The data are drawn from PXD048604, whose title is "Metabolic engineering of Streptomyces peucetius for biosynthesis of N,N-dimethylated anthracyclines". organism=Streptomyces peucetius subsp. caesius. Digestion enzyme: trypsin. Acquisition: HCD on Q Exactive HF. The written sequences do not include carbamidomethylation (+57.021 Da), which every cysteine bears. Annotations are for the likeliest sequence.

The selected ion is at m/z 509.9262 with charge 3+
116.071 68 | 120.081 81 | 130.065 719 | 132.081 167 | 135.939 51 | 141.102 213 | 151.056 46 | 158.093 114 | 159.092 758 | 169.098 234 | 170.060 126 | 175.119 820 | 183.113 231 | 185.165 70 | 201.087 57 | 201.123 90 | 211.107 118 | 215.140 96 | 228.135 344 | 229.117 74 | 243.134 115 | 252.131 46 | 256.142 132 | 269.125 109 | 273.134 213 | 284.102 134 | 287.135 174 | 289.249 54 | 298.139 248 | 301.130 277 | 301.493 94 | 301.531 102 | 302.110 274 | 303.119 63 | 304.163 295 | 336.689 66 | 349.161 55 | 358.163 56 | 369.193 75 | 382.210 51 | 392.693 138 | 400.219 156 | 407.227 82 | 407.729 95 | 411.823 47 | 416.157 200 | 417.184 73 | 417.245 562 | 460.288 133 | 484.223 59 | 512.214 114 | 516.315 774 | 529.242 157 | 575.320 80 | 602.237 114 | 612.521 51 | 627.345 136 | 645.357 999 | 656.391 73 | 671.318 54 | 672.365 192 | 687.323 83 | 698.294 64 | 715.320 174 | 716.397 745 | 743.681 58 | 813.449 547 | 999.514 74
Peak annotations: 175.119 -> y1 +R; 304.163 -> y2 +E; 417.245 -> y3 +L; 516.315 -> y4 +V; 645.357 -> y5 +E; 716.397 -> y6 +A; 813.449 -> y7 +P; 407.227 -> y7²⁺; 228.135 -> b2 +IN; 529.242 -> b4 +WD; 715.320 -> b5 +W; 158.093 -> y1-NH3; 287.135 -> y2-NH3; 400.219 -> y3-NH3; 627.345 -> y5-H2O; 211.107 -> b2-NH3; 512.214 -> b4-NH3; 698.294 -> b5-NH3; 687.323 -> a5; 141.102 -> int. PA-CO; 169.098 -> int. PA; 201.087 -> int. AE; 201.123 -> int. EV-CO; 215.140 -> int. LE-CO; 229.117 -> int. EV; 243.134 -> int. LE; 273.134 -> int. NW-CO; 298.139 -> int. PAE; 301.130 -> int. NW; 416.157 -> int. NWD; 484.223 -> int. WPAE; 602.237 -> int. NWDW; 159.092 -> immonium W
Possible sequences:
1. INWDWPAEVLER (very high, 99%)
PTMs: none
Monoisotopic mass: 1526.7518 Da
Mass error: +3.3 ppm
Matched intensity: 70%
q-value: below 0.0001
Order not fixed by the main ion series: I1-N2, W3-D4